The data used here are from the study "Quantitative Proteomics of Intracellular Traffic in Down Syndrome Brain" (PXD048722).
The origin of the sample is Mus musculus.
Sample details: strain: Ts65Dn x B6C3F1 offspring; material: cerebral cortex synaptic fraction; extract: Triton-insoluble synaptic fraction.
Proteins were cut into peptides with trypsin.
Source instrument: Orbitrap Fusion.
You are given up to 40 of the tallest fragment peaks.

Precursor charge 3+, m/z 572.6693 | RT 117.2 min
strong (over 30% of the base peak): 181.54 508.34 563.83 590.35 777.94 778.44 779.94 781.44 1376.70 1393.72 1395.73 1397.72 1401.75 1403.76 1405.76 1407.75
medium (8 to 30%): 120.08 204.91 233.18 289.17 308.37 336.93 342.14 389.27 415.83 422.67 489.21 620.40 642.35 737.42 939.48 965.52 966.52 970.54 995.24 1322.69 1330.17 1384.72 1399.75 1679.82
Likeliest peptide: [+304.2071]-GLDFSDRIGK[+304.2071]
Reliability: 90%
Modifications: a TMTpro tag on the N-terminus and a TMTpro tag on K10
Molecular formula: C64[13C]14H128N16[15N]4O22
Theoretical neutral mass: 1714.9863 Da
Mass error: -0.1 ppm
Intensity explained: 19%
Cleavages seen: 4 of 9
From protein: Dynactin subunit 2 (Dctn2, Q99KJ8)
Position in protein: 66-75
Precursor neutral mass: 1714.986 Da
Peak assignments: 508.34 y2; 389.27 y4^2; 563.83 y7^2; 590.35 b3; 737.42 b4; 939.48 b6; 120.08 F immonium